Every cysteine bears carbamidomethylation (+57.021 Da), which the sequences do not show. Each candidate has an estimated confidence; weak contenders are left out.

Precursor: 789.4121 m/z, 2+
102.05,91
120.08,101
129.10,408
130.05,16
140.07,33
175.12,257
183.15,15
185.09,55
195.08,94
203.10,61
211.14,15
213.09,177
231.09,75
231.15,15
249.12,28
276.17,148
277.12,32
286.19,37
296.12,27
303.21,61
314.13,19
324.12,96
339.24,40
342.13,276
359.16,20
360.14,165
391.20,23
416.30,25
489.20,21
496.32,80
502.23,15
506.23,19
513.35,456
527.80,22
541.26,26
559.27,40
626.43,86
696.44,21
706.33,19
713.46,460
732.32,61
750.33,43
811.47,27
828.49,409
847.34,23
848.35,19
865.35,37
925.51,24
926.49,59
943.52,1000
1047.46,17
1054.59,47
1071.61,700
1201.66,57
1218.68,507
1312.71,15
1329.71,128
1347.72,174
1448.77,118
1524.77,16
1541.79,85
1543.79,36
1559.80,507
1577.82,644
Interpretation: ETEFKDDSLPIKR
ID confidence: 0.99
PTMs: none | Elemental formula: C69H112N18O24 | Mass error: -0.0 ppm | Matched intensity: 81% | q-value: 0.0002 | Observed mass: 1576.810 Da | Residues whose order the peaks leave open: none
Marked peaks: 943.52: y_8; 1071.61: y_9; 1577.82: prec; 1218.68: y_10; 713.46: y_6; 513.35: y_4; 828.49: y_7; 342.13: b_3-H2O; 175.12: y_1; 213.09: b_2-H2O; 1347.72: y_11; 360.14: b_3; 276.17: internal-FK; 1329.71: y_11-H2O; 1448.77: y_12; 120.08: imm. F; 102.05: a_1; 626.43: y_5; 496.32: y_4-NH3; 231.09: b_2; 303.21: y_2; 203.10: a_2; 732.32: b_6-H2O; 926.49: y_8-NH3; 1201.66: y_10-NH3; 1054.59: y_9-NH3; 750.33: b_6; 339.24: internal-PIK; 865.35: b_7; 286.19: y_2-NH3; 277.12: internal-EF; 249.12: internal-EF-CO; 416.30: y_3; 925.51: y_8-H2O; 391.20: internal-FKD; 527.80: y_9-NH3++; 696.44: y_6-NH3; 489.20: b_4-H2O; 359.16: internal-KDD; 506.23: internal-FKDD; 1047.46: b_9-H2O; 211.14: internal-LP; 183.15: internal-LP-CO

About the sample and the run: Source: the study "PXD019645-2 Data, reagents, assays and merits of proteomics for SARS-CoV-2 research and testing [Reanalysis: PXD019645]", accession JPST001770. Protease: trypsin. Which instrument? Orbitrap Fusion Lumos.